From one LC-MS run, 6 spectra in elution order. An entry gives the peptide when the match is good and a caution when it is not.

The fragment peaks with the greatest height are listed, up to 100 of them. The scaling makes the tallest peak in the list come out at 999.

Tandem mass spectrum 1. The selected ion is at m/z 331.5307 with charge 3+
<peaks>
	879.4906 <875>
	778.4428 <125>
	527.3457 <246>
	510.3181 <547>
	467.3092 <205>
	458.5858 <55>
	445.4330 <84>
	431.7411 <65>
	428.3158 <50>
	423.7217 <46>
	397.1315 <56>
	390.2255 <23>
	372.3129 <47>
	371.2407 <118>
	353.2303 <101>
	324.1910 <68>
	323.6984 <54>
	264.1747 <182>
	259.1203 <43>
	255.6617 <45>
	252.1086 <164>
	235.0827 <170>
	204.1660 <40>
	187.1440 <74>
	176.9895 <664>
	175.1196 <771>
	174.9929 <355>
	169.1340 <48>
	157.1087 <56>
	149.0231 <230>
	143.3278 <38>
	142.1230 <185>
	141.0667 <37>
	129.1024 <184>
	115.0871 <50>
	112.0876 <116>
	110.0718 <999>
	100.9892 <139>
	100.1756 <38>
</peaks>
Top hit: LTRGYARR 65%
Neutral mass: 991.570 Da
Fragment matches: 175.1196 y1, 778.4428 y6, 879.4906 y7, 371.2407 b3, 157.1087 y1-H2O, 431.7411 y7-NH3^2, 353.2303 b3-H2O, 187.1440 a2, 112.0876 imm R-NH3

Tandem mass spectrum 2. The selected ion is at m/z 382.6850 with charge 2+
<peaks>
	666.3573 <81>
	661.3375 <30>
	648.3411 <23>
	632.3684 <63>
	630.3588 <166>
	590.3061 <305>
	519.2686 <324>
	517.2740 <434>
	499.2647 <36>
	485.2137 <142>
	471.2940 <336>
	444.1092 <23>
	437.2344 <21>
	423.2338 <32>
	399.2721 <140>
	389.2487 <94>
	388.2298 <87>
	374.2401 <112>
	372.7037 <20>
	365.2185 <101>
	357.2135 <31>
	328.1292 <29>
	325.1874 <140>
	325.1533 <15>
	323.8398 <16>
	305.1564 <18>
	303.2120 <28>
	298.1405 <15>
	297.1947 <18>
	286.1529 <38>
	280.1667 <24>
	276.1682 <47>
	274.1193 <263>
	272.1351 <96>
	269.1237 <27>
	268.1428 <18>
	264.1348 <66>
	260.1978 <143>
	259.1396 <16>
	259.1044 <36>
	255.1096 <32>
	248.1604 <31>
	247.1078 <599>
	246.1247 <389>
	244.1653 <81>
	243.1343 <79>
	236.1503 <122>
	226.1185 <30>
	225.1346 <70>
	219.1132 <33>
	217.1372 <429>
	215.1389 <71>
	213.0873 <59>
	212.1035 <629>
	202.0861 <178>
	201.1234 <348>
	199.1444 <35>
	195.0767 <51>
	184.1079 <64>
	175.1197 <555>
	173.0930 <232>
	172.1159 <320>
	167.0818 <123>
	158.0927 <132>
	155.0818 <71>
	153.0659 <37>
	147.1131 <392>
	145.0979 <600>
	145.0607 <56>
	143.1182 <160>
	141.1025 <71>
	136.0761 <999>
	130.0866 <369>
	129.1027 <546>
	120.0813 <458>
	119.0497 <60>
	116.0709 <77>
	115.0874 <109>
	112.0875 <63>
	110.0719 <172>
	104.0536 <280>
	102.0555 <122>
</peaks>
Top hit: none found
Neutral mass: 763.355 Da

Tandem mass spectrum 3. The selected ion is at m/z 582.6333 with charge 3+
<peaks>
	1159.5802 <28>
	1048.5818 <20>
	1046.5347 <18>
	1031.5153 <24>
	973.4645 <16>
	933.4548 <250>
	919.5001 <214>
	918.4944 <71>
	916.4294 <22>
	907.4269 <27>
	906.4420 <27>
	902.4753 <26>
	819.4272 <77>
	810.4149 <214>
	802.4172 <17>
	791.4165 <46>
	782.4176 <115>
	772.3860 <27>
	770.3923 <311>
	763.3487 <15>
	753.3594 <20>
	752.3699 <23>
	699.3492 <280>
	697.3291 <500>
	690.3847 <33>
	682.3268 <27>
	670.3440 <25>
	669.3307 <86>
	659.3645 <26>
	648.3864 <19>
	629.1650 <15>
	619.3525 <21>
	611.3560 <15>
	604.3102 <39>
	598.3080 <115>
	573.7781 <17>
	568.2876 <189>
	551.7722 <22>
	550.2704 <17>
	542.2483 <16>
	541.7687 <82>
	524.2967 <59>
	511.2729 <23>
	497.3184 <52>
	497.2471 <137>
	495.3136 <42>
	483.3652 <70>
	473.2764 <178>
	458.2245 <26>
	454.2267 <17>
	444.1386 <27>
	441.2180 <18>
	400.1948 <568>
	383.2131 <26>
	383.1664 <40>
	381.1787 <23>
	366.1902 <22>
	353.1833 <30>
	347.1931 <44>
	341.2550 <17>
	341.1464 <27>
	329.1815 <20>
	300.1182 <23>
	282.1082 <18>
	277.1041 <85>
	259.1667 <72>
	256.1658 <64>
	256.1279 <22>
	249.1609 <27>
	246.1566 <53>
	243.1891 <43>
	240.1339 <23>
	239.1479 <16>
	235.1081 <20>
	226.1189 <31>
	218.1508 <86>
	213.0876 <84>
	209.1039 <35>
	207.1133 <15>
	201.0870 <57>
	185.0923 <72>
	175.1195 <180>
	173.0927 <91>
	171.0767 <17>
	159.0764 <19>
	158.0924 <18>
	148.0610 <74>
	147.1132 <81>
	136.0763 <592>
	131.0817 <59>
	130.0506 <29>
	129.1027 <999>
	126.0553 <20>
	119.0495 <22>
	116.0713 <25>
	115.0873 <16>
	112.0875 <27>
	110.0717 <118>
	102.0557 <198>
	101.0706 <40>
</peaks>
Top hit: AETTAIQEYQNPPKR 35%
Neutral mass: 1744.878 Da
Fragment matches: 175.1195 y1, 497.3184 y4, 249.1609 y4^2, 611.3560 y5, 902.4753 y7, 1031.5153 y8, 1159.5802 y9, 201.0870 b2, 158.0924 y1-NH3, 173.0927 a2, 101.0706 imm Q, 102.0557 imm E, 112.0875 imm R-NH3, 136.0763 imm Y
Probable co-eluting peptide: RAGDPAELYATSQHAR [z=3] - 246.1566 y2, 383.2131 y3, 511.2729 y4, 699.3492 y6, 973.4645 b9, 1046.5347 y9

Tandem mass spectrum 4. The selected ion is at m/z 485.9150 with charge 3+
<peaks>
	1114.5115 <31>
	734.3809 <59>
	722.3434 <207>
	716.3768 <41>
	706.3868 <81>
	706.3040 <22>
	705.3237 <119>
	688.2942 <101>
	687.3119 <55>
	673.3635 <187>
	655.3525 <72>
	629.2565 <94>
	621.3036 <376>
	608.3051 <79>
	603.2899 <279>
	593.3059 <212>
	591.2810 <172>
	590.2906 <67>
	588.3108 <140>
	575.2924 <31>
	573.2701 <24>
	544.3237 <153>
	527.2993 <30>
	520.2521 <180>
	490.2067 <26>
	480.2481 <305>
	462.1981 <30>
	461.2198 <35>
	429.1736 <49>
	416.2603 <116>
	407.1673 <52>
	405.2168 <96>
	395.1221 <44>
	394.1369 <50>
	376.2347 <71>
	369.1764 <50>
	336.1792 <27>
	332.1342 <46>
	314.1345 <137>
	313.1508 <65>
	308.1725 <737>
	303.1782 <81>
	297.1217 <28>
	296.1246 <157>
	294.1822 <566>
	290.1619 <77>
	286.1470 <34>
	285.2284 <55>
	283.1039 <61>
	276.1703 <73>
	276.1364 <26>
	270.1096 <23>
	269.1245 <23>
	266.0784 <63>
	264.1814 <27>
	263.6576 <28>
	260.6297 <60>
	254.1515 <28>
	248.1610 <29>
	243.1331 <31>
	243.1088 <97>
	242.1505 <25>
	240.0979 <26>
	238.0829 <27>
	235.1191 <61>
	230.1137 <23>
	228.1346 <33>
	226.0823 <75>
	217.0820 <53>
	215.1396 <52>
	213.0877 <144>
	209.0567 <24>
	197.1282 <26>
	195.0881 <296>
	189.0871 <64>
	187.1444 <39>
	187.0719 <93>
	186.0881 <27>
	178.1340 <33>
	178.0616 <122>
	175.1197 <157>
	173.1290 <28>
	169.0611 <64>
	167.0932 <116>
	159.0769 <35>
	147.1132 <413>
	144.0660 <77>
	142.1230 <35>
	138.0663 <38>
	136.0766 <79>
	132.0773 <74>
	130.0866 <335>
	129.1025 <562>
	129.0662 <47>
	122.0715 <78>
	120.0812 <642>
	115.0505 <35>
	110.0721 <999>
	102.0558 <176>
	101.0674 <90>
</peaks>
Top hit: HGFHAGNRADVFK 25%
Neutral mass: 1454.723 Da
Fragment matches: 147.1132 y1, 294.1822 y2, 197.1282 y3^2, 290.1619 y5^2, 195.0881 b2, 129.1025 y1-H2O, 130.0866 y1-NH3, 276.1703 y2-H2O, 573.2701 b11-NH3^2, 167.0932 a2, 243.1088 AGN internal, 110.0721 imm H, 120.0812 imm F

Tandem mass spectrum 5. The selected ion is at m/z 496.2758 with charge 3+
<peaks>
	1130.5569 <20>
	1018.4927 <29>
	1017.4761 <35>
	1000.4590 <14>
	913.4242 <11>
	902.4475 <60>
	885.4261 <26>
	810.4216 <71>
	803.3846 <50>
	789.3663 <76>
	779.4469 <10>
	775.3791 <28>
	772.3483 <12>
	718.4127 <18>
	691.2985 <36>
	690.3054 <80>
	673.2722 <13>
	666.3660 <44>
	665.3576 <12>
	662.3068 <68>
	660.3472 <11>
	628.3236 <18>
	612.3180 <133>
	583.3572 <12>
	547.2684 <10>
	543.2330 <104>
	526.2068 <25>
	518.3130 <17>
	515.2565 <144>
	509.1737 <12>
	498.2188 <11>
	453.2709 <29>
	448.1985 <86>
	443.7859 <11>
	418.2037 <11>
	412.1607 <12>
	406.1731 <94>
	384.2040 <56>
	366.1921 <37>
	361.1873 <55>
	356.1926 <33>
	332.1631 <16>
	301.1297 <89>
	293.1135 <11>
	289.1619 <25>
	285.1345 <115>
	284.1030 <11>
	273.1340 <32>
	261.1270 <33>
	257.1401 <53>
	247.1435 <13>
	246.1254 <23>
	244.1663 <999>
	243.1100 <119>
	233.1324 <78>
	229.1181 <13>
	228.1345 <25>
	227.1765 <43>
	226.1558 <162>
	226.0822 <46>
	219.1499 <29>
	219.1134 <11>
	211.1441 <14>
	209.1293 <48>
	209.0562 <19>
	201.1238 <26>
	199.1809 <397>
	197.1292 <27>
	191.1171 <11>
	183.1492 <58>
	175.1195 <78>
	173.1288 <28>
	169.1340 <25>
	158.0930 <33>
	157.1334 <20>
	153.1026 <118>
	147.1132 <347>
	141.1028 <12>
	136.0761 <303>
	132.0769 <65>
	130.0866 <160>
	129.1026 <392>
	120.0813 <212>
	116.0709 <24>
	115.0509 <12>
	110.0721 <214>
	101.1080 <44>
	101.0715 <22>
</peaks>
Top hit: IINQYHFVIDPK 30%
Neutral mass: 1485.806 Da
Fragment matches: 147.1132 y1, 244.1663 y2, 718.4127 y6, 227.1765 b2, 129.1026 y1-H2O, 130.0866 y1-NH3, 226.1558 y2-H2O, 199.1809 a2, 201.1238 ID-CO internal, 219.1499 FV-CO internal, 228.1345 IN internal, 229.1181 ID internal, 243.1100 NQ internal, 247.1435 FV internal, 257.1401 HF-CO internal, 273.1340 YH-CO internal, 285.1345 HF internal, 301.1297 YH internal, 356.1926 INQ internal, 384.2040 HFV internal, 406.1731 NQY internal, 448.1985 YHF internal, 543.2330 NQYH internal, 547.2684 YHFV internal, 101.0715 imm Q, 101.1080 imm K, 110.0721 imm H, 120.0813 imm F, 136.0761 imm Y

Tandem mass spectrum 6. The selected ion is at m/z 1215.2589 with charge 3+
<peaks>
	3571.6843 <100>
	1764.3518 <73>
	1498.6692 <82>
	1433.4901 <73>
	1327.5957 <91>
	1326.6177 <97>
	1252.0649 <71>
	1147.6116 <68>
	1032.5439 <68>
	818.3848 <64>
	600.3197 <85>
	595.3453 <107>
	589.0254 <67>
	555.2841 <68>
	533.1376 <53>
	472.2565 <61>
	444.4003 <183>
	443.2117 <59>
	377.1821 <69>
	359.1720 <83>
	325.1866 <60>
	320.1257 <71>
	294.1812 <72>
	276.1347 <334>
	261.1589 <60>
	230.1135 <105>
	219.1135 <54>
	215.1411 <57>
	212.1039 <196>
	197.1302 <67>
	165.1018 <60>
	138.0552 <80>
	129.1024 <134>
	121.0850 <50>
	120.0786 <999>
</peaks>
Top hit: GAFQTLIGDFVSTEDGTGIVHTAPGFGEEDSTLFK 60%
Neutral mass: 3642.755 Da
Fragment matches: 294.1812 y2, 595.3453 y5, 1326.6177 y12, 818.3848 y15^2, 276.1347 b3, 129.1024 y1-H2O, 600.3197 b6-H2O, 197.1302 TL-H2O internal, 212.1039 QT-H2O internal, 215.1411 TL internal, 219.1135 AF internal, 230.1135 QT internal, 261.1589 LF internal, 320.1257 GDF internal, 359.1720 PGFG internal, 377.1821 FQT internal, 120.0786 imm F

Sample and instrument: The sample: material: cell pellet. Digested with trypsin. Instrument of acquisition: Q Exactive.